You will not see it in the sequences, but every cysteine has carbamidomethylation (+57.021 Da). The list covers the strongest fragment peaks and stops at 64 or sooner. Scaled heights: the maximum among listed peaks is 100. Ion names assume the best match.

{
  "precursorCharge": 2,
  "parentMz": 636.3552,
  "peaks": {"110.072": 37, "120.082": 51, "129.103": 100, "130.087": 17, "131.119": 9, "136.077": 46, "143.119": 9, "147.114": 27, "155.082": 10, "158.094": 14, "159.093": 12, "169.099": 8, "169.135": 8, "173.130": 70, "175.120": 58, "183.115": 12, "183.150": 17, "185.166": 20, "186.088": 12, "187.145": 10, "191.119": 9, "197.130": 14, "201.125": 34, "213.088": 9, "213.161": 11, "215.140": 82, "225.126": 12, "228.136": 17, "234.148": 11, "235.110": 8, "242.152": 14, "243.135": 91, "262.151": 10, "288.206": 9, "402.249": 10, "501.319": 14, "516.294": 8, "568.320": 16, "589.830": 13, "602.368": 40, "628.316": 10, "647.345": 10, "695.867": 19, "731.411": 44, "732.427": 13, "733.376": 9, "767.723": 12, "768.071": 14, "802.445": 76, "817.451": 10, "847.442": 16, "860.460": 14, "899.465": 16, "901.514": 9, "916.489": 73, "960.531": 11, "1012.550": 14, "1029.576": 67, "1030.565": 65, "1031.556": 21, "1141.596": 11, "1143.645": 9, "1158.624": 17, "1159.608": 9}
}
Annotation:
| m/z | ion |
|---|---|
| 158.094 | y1-NH3 |
| 173.130 | int. TV-CO |
| 175.120 | y1 |
| 183.115 | int. TV-H2O |
| 186.088 | int. NA |
| 201.125 | int. TV |
| 215.140 | a2 |
| 225.126 | b2-H2O |
| 228.136 | int. LN |
| 243.135 | b2 |
| 288.206 | y2 |
| 402.249 | y3 |
| 501.319 | y4 |
| 602.368 | y5 |
| 731.411 | y6 |
| 802.445 | y7 |
| 899.465 | y8-NH3 |
| 916.489 | y8 |
| 1012.550 | y9-NH3 |
| 1029.576 | y9 |
| 1141.596 | y10-NH3 |
| 1158.624 | y10 |
Proposed peptide: IELNAETVNLR, 99%
PTMs: none
Elemental formula: C54H94N16O19
Monoisotopic mass: 1270.6881 Da
Matched intensity: 51%
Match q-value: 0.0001
Protein match: Beta/gamma crystallin domain-containing protein 1 (CRYBG1, Q9Y4K1)
Observed mass: 1270.696 Da
Order not fixed by the main ion series: none

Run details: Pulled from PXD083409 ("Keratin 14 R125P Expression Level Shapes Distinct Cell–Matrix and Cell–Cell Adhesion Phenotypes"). The sample was taken from Homo sapiens. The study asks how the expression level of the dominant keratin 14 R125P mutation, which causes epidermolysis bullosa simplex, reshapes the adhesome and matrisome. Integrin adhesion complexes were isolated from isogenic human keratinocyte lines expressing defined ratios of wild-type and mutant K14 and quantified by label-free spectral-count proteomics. The sample: material: integrin adhesion complexes from keratinocytes; time: 72 h culture; extract: DTBP-crosslinked integrin adhesion complex isolation, in-gel trypsin digestion. Proteins were proteolysed with trypsin. Recorded on Q Exactive HF.